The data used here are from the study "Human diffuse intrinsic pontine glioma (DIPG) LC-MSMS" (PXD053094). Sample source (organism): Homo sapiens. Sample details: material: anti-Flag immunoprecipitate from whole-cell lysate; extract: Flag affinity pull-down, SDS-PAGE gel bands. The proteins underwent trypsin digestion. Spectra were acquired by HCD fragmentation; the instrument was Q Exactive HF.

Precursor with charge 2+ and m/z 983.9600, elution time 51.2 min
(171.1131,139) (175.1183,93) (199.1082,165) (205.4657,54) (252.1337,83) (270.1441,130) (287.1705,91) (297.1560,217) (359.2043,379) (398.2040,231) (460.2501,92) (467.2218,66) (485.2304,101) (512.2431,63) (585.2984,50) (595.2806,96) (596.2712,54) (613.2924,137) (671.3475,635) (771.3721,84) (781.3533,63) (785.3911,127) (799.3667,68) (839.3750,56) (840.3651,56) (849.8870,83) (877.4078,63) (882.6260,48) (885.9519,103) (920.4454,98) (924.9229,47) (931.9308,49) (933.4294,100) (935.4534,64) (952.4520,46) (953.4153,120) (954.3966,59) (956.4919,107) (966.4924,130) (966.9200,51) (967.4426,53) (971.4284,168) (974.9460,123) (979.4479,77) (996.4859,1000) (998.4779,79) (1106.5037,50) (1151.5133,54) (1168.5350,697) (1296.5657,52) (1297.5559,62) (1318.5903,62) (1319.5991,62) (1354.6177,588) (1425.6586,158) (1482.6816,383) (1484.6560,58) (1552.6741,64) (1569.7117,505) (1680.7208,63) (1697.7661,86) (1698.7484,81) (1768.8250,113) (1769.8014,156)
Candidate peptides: unidentified